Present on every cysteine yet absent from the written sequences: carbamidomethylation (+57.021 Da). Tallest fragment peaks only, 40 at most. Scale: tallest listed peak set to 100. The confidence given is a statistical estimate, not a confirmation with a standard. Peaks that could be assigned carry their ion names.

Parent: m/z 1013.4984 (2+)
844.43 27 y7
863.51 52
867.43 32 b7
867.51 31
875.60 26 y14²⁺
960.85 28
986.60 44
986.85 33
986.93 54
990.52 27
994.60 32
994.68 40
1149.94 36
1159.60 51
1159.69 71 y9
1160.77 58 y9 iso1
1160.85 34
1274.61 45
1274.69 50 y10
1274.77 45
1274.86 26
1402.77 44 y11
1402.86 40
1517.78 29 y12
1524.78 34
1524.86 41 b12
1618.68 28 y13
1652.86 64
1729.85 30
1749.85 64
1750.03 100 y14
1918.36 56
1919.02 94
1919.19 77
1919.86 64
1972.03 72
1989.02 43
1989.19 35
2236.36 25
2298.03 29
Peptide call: YIMTDKDWEQVDELIK - 99%
Modified residues: none | Formula: C91H140N20O30S | Calculated monoisotopic mass: 2024.9765 Da | Mass error: +2.8 ppm | Explained intensity: 28% | Bond coverage: 8 of 15 | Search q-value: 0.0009 | Protein: lipoate--protein ligase (TS59_0577, A0AAE2EHI8) | Precursor neutral mass: 2024.982 Da | Order not shown by the fragments: Y1-I2, W8-E9, Q10-D12, E13-K16

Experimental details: Species in the dataset: Mycoplasmoides genitalium G37 and Mycoplasma mycoides subsp. capri str. GM12. The sample: strain: JCVI-Syn3A; material: membrane-enriched cell fraction; genotype: synthetic minimal genome; medium: SP4 medium with 3 mg/mL maltose; time: stationary phase; extract: trypsin/Lys-C digest, C18 cleanup. Proteolysis was carried out with trypsin. Instrument of acquisition: LTQ Orbitrap Velos Pro. Fragment m/z values are accurate only to about 0.5.